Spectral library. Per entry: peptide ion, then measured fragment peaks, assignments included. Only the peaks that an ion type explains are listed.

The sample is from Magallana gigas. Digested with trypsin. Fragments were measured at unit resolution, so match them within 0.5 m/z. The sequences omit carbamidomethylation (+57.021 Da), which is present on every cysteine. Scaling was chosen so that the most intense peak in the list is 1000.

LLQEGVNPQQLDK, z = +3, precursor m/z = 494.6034
199.2(139) [a2]
227.2(122) [b2]
364.9(1000) [y6++]
377.9(222) [b7++]
421.9(896) [y7++]
471.5(114) [y8++]
503.3(249) [y4]
541.3(191) [b5]
545.3(220) [b10-H2O++]
554.5(110) [b10++]
611.0(125) [b11++]
628.5(402) [y11++]
640.4(548) [b6]
641.4(197) [b6 13C]
728.4(553) [y6]
729.4(182) [y6 13C]
754.5(263) [b7]
842.4(192) [y7]
Certainty: secure

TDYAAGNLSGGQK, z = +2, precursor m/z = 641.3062
380.2(176) [b3]
389.3(102) [y4]
451.2(145) [b4]
476.3(265) [y5]
477.3(84) [y5 13C]
504.3(130) [b5-H2O]
522.3(296) [b5]
533.4(543) [y11++]
579.3(101) [b6]
632.6(1000) [precursor-H2O++]
703.5(186) [y7]
760.4(644) [y8]
761.4(258) [y8 13C]
806.4(106) [b8]
831.5(486) [y9]
832.5(219) [y9 13C]
902.5(259) [y10]
903.6(103) [y10 13C]
950.5(82) [b10]
1065.5(367) [y11]
1066.5(166) [y11 13C]
Certainty: secure

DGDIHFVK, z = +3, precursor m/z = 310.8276
120.1(40) [immonium F]
265.8(250) [y4++]
270.1(166) [b5++]
288.5(1000) [b3]
322.4(773) [y5++]
379.9(344) [y6++]
401.4(147) [b4]
408.4(307) [y7++]
Certainty: secure

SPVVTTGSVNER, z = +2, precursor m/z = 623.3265
284.3(135) [b3]
383.3(136) [b4]
484.4(82) [b5]
557.3(67) [a6]
567.3(147) [b6-H2O]
580.0(112) [y11++]
585.4(112) [b6]
604.5(298) [y5]
614.5(1000) [precursor-H2O++]
661.3(351) [y6]
662.4(113) [y6 13C]
762.4(286) [y7]
863.4(700) [y8]
864.4(193) [y8 13C]
962.4(218) [y9]
963.4(73) [y9 13C]
Certainty: secure

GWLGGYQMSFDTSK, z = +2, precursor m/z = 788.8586
244.2(114) [b2]
335.3(57) [y3]
357.2(81) [b3]
414.3(86) [b4]
450.3(69) [y4]
597.3(119) [y5]
606.3(65) [a6]
616.2(70) [b6-H2O]
634.3(150) [b6]
635.3(45) [b6 13C]
667.5(1000) [y12++]
684.3(288) [y6]
685.4(65) [y6 13C]
744.3(54) [b7-H2O]
745.4(63) [b7-NH3]
762.4(235) [b7]
763.5(44) [b7 13C]
815.4(295) [y7]
816.3(109) [y7 13C]
875.5(53) [b8-H2O]
893.4(138) [b8]
894.6(58) [b8 13C]
926.4(101) [y8-NH3]
943.4(343) [y8]
944.4(118) [y8 13C]
980.4(67) [b9]
1106.5(137) [y9]
1107.5(76) [y9 13C]
1127.5(66) [b10]
1163.5(260) [y10]
1164.5(118) [y10 13C]
1220.5(842) [y11]
1221.5(350) [y11 13C]
1242.4(49) [b11]
1333.5(145) [y12]
1334.6(63) [y12 13C]
Certainty: secure